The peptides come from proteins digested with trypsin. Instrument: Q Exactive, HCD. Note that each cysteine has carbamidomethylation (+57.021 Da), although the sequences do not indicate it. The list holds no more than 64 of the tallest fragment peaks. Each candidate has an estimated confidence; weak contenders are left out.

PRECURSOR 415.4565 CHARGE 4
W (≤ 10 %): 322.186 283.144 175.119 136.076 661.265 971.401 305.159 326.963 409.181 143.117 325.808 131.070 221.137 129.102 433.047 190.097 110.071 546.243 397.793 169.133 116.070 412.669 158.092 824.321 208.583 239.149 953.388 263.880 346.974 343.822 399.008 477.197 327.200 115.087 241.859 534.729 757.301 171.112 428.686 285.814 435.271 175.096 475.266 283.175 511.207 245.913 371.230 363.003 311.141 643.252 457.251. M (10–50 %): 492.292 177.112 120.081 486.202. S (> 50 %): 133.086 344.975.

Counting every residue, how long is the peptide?
14 residues in total.

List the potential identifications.
FYDHHGVDPVGIFR
Estimated probability: 0.99

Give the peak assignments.
110.071 -> immonium H; 120.081 -> immonium F; 136.076 -> immonium Y; 158.092 -> y1-NH3; 175.119 -> y1; 283.144 -> a2; 305.159 -> y2-NH3; 311.141 -> b2; 322.186 -> y2; 409.181 -> internal HGVD; 428.686 -> b7²⁺; 435.271 -> y3; 475.266 -> y4-NH3; 477.197 -> b8-H2O²⁺; 486.202 -> b8²⁺; 492.292 -> y4; 534.729 -> b9²⁺; 757.301 -> b6; 953.388 -> b8-H2O; 971.401 -> b8

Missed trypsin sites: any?
Zero missed sites.

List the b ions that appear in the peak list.
b2, b6, b7, b8 and b9.